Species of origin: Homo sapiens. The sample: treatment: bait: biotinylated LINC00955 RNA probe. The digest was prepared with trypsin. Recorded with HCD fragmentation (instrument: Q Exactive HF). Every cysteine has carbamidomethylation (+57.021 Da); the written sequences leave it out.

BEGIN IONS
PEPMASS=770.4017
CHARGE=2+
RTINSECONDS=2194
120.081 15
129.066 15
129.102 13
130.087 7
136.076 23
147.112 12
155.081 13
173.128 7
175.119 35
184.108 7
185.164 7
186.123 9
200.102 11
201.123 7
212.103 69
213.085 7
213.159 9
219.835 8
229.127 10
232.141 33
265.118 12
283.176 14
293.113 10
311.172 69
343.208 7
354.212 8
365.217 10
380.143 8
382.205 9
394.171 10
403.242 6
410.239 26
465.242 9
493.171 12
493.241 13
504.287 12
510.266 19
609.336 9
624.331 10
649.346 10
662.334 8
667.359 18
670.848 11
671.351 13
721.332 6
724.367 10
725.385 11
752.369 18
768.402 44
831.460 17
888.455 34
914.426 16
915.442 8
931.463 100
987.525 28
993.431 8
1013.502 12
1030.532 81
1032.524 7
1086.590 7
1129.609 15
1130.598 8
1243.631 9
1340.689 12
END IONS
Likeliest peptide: GAAPNVVYTYTGK(carb)R
Estimated probability: 85%
Lower-ranked matches: another sequence or form (15%)
Elemental formula: C68H106N20O21; Calculated mass: 1538.7841 Da; Precursor error: +3.1 ppm; Matched intensity: 62%; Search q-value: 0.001; Protein match: Cleavage and polyadenylation specificity factor subunit 6 (CPSF6, Q16630); Measured neutral mass: 1538.789 Da; Order not fixed by the main ion series: G1-A2, G12-K13
Labelled peaks:
mz,ion
129.07,b2
136.08,immonium Y
175.12,y1
184.11,internal PN-28
200.10,b3
212.10,internal PN
265.12,internal YT
311.17,internal PNV
394.17,b5-17
403.24,y3
410.24,internal PNVV
493.24,b6-17
504.29,y4
510.27,b6
609.34,b7
649.35,y5-18
662.33,y11-17^2
667.36,y5
670.85,y11^2
671.35,y11^2 isotope
768.40,y6
914.43,y7-17
931.46,y7
1013.50,y8-17
1030.53,y8
1129.61,y9
1243.63,y10
1340.69,y11